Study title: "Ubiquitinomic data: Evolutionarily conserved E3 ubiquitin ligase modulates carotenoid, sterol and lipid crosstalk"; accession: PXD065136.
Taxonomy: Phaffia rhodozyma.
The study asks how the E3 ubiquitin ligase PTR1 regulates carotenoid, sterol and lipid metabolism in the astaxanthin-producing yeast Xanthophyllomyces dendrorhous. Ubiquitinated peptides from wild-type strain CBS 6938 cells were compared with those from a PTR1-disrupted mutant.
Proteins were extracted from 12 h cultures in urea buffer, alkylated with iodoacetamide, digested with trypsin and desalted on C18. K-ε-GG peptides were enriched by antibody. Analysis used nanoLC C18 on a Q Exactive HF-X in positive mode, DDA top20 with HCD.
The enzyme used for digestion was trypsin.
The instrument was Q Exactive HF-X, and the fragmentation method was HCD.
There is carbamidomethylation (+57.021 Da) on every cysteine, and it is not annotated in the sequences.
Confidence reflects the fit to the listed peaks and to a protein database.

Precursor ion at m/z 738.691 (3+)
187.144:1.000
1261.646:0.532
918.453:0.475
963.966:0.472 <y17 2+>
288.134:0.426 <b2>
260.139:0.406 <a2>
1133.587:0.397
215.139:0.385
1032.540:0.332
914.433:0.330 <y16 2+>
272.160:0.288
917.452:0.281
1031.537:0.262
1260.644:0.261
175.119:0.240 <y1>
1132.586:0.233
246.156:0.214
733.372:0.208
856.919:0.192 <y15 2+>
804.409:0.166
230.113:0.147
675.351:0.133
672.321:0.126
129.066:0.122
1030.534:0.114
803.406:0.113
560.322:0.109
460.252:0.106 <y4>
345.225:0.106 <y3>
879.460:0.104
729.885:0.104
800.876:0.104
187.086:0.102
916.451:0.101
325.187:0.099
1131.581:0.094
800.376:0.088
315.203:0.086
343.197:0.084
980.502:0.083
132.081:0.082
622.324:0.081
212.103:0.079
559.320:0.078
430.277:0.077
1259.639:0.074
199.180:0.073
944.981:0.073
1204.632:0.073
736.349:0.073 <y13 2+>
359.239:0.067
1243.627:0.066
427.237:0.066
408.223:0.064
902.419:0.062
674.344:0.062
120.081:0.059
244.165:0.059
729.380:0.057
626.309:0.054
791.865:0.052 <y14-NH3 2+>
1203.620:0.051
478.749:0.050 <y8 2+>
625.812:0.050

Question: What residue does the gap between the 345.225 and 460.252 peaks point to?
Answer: They sit 115.027 apart, and that matches aspartate (D) (residue mass 115.027).

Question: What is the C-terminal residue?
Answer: The residue is arginine (R).

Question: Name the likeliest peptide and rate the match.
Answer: TWVDLQQGSQDRQPDDAVR
P(correct): 98%

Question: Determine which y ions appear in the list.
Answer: y1, y3, y4, y8, y13, y15, y16 and y17.

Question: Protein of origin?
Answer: Transcriptional effector CCR4-related protein (A0A0F7SXL0), residues 70 to 88.

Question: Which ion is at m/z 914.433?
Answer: The m/z 914.433 peak is y16 2+, meaning the last 16 residues (DLQQGSQDRQPDDAVR), charge 2+.

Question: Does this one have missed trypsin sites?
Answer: 1 skipped, after R12.